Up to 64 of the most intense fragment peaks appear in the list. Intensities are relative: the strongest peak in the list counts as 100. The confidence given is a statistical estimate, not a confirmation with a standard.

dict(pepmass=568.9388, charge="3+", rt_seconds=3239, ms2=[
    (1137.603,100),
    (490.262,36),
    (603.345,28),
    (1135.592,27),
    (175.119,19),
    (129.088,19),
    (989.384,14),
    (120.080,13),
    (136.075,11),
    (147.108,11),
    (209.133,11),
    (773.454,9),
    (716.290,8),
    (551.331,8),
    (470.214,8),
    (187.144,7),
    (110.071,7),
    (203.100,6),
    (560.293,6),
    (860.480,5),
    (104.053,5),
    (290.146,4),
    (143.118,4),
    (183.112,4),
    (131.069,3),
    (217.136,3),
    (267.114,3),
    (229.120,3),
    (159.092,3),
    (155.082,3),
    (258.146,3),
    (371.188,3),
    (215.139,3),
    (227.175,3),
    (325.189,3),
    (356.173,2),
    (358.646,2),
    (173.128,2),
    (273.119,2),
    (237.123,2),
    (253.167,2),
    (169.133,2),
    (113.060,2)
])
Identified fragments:
ion	m/z
y1+	175.119
y2+	290.146
y4+	490.262
y5+	603.345
y7+	773.454
y8+	860.480
b3+	356.173
b4+	470.214
b6+	716.290
b6++	358.646
b9+	989.384
y2-NH3+	273.119
y4-NH3++	237.123
internal SGL	258.146
immonium M	104.053
immonium H	110.071
immonium F	120.080
Suggested sequence: AHFNMDESGLLSLDR, probability 99%
Theoretical neutral mass: 1703.7937 Da | Precursor mass error: +0.5 ppm | Explained intensity: 40% | Backbone bonds with an ion: 10 of 14 | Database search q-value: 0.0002 | Neutral mass: 1703.795 Da

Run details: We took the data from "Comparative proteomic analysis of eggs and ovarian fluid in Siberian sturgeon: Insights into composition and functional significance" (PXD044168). Sample from Acipenser baerii. The peptides result from digestion with trypsin. For these measurements the instrument was Orbitrap Exploris 480.